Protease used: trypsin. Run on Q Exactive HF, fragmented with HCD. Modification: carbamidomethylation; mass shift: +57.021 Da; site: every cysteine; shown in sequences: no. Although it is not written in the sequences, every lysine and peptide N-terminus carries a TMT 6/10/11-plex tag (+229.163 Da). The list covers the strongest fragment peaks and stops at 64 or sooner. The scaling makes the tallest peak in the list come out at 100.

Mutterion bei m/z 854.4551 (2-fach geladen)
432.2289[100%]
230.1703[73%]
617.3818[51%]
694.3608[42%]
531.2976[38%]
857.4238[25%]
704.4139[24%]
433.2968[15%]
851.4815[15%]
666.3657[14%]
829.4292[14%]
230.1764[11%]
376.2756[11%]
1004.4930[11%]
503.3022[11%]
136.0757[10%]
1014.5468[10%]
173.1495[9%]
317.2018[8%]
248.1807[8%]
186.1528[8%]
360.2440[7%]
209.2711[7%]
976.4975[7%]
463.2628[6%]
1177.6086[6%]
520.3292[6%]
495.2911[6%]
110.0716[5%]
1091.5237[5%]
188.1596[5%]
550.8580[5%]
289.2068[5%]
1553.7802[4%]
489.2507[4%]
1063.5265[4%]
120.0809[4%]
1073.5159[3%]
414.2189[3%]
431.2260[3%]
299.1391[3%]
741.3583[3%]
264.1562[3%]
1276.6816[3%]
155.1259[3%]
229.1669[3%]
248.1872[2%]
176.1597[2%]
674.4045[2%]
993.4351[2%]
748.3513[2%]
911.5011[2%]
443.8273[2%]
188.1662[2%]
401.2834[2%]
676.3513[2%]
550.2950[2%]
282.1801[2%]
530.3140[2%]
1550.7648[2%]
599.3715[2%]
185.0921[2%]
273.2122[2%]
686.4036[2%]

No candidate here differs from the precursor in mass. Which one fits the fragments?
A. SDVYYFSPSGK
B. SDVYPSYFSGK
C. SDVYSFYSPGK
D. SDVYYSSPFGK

Final answer: A, SDVYYFSPSGK.

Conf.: 0.99
What each peak is: y1 +K (376.2756), y2 +G (433.2968), y3 +S (520.3292), y4 +P (617.3818), y5 +S (704.4139), y6 +F (851.4815), y7 +Y (1014.5468), y8 +Y (1177.6086), y9 +V (1276.6816), b1 +S (317.2018), b2 +D (432.2289), b3 +V (531.2976), b4 +Y (694.3608), b5 +Y (857.4238), b6 +F (1004.4930), b7 +S (1091.5237), y4-H2O (599.3715), y5-H2O (686.4036), b2-H2O (414.2189), b4-H2O (676.3513), b7-H2O (1073.5159), a1 (289.2068), a3 (503.3022), a4 (666.3657), a5 (829.4292), a6 (976.4975), a7 (1063.5265), internal-SP (185.0921), imm. F (120.0809), imm. Y (136.0757), cleaved tag (230.1703)